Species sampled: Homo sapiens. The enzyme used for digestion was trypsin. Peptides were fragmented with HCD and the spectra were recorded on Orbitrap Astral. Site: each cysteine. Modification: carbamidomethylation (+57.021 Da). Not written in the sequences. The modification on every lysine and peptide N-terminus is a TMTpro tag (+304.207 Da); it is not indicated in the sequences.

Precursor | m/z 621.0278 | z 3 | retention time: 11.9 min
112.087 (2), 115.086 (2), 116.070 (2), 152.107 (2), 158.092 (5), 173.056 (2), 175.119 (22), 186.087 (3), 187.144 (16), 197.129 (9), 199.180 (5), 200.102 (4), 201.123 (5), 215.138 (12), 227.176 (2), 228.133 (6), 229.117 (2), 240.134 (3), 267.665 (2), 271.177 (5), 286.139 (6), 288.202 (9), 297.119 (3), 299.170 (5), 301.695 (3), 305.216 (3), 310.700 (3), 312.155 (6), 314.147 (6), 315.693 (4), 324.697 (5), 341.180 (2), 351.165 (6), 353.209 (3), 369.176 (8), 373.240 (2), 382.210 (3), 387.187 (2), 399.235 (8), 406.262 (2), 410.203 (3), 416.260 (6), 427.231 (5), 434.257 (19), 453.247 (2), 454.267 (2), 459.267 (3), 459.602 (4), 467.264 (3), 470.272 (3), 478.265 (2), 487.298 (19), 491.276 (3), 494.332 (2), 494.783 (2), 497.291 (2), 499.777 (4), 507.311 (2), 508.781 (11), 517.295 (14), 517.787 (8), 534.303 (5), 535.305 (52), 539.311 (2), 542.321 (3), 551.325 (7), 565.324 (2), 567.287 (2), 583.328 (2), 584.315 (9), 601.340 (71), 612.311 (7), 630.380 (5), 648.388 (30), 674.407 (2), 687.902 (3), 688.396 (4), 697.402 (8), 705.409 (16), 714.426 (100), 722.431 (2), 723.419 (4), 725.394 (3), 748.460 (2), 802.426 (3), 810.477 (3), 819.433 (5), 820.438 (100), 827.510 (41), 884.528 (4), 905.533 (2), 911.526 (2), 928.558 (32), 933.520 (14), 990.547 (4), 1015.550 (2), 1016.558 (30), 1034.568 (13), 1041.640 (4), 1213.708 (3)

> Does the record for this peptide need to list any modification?
No, there is none to report.

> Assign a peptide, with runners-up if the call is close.
ETIGDLTILNAQLR 99%

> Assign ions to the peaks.
112.087	immonium R-17
158.092	y1-17
173.056	internal GD
175.119	y1
186.087	internal NA
187.144	internal TI-28
197.129	internal TI-18
199.180	internal IL-28
200.102	internal AQ
201.123	internal DL-28
215.138	internal TI
227.176	internal IL
228.133	internal LN
229.117	internal DL
271.177	y2-17
286.139	internal IGD
288.202	y2
299.170	internal LNA
305.216	whole tag
314.147	internal NAQ
387.187	internal TIGD
399.235	y3-17
406.262	a1
416.260	y3
427.231	internal LNAQ
434.257	b1
470.272	y4-17
487.298	y4
507.311	a2
517.295	b2-18
535.305	b2
584.315	y5-17
601.340	y5
630.380	b3-18
648.388	b3
697.402	y6-17
705.409	b4
714.426	y6
802.426	b5-18
810.477	y7-17
820.438	b5
827.510	y7
911.526	y8-17
928.558	y8
933.520	b6
1016.558	b7-18
1034.568	b7
1041.640	y9

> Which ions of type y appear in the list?
y1, y2, y3, y4, y5, y6, y7, y8 and y9.

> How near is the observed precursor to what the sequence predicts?
Calculated m/z 621.0286 implies an error of -1.4 ppm.

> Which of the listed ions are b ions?
b1, b2, b3, b4, b5, b6 and b7.